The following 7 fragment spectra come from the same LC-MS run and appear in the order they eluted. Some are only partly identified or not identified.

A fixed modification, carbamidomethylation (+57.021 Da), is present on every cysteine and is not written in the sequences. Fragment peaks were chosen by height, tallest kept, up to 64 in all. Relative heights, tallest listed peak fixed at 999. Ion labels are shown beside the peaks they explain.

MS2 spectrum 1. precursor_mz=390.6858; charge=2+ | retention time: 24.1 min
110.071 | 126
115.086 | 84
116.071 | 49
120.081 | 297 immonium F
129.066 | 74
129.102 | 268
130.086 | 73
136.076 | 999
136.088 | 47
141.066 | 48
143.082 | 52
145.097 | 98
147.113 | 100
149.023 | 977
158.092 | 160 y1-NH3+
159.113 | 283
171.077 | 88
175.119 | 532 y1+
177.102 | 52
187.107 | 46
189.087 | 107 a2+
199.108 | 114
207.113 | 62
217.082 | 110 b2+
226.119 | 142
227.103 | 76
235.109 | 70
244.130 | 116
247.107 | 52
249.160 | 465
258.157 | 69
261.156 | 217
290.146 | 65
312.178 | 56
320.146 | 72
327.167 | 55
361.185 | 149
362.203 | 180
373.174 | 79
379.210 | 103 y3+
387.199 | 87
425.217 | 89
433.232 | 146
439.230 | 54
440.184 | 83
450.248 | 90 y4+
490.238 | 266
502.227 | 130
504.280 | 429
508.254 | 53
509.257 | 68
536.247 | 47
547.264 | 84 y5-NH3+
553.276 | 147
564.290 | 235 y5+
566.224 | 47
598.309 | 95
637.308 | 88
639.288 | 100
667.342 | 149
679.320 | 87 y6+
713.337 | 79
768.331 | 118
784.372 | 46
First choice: TDNAGFR, 0.98
Modifications: none | Elemental formula: C32H49N11O12 | Calculated monoisotopic mass: 779.3562 Da | Precursor error: +1.1 ppm | Taxon: Mycobacterium tuberculosis | Neutral mass: 779.357 Da | Order not shown by the fragments: G5-F6

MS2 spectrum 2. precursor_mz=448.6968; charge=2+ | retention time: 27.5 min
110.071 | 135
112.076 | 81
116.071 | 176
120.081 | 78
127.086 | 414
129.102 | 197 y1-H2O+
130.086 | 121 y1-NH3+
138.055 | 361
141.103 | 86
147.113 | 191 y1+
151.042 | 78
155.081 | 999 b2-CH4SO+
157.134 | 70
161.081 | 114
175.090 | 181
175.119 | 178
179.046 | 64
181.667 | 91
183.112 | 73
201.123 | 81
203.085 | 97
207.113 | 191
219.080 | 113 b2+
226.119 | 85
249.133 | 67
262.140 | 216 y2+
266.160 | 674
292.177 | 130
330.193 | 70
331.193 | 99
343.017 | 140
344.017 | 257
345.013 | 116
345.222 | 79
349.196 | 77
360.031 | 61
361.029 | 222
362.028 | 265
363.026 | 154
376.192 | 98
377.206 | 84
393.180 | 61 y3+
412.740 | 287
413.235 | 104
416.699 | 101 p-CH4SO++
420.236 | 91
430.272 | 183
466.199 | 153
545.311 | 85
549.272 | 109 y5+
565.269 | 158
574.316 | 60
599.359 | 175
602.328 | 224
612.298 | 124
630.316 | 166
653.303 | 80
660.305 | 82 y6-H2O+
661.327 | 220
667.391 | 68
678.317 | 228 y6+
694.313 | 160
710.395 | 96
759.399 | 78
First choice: AM(ox)EVGMDK, 0.45; alternatively AMEVGM(ox)DK, 0.45
The site of the modification is ambiguous.
Taxon: Mycobacterium tuberculosis | Neutral mass: 895.379 Da

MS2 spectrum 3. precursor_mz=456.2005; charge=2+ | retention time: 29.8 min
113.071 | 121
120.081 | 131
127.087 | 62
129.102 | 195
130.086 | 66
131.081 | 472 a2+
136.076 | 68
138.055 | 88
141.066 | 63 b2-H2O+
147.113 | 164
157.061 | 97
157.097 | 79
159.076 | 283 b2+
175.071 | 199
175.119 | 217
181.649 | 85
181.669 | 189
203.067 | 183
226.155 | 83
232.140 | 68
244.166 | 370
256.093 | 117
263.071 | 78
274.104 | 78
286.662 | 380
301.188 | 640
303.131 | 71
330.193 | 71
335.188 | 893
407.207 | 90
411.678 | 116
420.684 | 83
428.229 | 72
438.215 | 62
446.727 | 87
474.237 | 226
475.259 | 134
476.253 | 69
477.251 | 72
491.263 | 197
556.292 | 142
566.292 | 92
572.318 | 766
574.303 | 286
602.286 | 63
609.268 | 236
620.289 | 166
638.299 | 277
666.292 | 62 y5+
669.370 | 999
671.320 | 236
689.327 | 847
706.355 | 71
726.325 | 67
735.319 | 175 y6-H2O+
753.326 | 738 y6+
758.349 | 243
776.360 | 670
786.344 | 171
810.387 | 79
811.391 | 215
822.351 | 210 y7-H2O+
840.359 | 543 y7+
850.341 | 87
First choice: ASSWVTCT, 0.55
Neutral mass: 910.386 Da

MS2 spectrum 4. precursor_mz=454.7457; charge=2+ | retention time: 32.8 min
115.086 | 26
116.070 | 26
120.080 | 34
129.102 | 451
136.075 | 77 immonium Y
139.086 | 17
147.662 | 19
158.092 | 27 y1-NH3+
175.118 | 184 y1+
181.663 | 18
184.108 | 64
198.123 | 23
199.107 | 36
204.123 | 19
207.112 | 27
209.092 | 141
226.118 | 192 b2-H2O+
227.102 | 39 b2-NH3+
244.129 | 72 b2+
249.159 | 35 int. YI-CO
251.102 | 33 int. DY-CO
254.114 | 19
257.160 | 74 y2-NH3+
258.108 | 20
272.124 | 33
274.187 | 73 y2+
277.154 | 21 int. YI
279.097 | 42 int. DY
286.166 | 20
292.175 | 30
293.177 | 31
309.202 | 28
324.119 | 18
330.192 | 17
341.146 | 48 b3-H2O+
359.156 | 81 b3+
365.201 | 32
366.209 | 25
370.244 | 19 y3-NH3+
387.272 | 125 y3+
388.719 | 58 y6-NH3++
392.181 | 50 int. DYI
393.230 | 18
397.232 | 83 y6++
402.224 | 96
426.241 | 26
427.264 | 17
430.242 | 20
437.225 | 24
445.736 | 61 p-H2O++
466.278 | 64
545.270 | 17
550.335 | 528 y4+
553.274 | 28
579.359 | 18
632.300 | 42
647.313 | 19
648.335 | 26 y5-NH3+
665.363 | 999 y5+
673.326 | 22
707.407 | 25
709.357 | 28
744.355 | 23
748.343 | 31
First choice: DKDYIVR, 0.99
Modifications: none | Elemental formula: C40H65N11O13 | Calculated monoisotopic mass: 907.4763 Da | Precursor error: +0.6 ppm | Taxon: Mycobacterium tuberculosis | Neutral mass: 907.477 Da | Order not shown by the fragments: none

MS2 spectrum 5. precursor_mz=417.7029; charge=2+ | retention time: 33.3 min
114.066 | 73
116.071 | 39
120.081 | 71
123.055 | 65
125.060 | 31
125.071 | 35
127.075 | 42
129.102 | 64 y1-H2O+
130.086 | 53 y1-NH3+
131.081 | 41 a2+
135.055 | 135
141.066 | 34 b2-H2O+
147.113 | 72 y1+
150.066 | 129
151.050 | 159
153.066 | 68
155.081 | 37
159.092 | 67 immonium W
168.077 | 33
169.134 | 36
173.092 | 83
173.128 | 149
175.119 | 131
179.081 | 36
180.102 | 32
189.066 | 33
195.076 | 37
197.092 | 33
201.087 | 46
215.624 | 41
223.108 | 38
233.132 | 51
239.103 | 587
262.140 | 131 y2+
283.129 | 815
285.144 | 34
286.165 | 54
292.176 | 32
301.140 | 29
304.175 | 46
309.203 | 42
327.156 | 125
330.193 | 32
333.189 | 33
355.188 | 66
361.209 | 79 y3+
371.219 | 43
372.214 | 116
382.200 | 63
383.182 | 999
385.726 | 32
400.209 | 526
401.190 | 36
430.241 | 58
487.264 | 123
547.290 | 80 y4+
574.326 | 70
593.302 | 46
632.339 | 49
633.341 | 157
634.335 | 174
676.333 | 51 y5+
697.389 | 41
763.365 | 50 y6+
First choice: ASEWVDK, 0.90
Modifications: none | Elemental formula: C37H55N9O13 | Calculated monoisotopic mass: 833.3919 Da | Precursor error: -0.8 ppm | Taxon: Mycobacterium tuberculosis | Neutral mass: 833.391 Da | Order not shown by the fragments: none

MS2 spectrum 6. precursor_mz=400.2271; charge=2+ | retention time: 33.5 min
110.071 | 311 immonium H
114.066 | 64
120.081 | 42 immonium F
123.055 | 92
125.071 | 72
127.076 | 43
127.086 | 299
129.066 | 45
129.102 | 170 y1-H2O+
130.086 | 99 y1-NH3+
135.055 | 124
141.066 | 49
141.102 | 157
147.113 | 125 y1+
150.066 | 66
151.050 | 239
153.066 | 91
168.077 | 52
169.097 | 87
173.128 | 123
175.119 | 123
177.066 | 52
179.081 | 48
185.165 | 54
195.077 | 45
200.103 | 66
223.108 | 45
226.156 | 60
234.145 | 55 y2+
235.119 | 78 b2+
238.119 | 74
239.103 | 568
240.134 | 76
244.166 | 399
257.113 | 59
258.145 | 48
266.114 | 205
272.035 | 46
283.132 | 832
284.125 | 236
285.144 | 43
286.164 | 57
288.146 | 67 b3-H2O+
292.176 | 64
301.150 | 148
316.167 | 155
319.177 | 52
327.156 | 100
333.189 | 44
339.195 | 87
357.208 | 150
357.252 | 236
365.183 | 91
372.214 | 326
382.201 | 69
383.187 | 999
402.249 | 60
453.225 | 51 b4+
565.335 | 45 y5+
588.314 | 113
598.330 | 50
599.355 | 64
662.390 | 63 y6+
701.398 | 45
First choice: HPAFLSK, 0.90
Modifications: none | Elemental formula: C38H58N10O9 | Calculated monoisotopic mass: 798.4388 Da | Precursor error: +1.0 ppm | Taxon: Mycobacterium tuberculosis | Neutral mass: 798.440 Da | Order not shown by the fragments: A3-F4

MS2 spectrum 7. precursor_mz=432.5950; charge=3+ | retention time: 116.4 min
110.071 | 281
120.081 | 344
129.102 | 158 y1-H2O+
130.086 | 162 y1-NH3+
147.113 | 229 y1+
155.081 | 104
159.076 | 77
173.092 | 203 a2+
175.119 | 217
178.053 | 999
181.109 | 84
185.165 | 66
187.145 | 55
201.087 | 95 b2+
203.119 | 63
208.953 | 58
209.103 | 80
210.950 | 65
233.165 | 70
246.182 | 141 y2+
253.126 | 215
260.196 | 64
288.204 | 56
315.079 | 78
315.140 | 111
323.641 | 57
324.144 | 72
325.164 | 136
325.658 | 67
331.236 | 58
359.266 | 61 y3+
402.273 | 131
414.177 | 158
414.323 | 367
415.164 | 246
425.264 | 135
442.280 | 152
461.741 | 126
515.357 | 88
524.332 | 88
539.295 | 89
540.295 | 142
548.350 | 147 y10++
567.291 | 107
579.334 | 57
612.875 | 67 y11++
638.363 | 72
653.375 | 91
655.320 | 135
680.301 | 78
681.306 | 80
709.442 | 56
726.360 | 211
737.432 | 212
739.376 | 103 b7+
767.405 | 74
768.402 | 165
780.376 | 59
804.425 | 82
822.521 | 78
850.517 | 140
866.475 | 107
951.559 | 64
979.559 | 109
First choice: AELRPGDVVLVK, 0.90
Modifications: none | Elemental formula: C58H102N16O17 | Calculated monoisotopic mass: 1294.7609 Da | Precursor error: +1.8 ppm | Taxon: Mycobacterium tuberculosis | Neutral mass: 1294.763 Da | Order not shown by the fragments: L3-D7
Further peaks fit a co-eluting peptide: IFDGPDEVHLR [z=3] - y1+ 175.119, y2+ 288.204, y3+ 425.264, y4+ 524.332, y5+ 653.375, y6+ 768.402

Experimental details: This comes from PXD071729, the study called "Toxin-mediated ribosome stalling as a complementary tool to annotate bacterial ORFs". The origin of the sample is Mycobacterium tuberculosis H37Rv. For digestion, trypsin was used. Acquisition was done on Orbitrap Eclipse.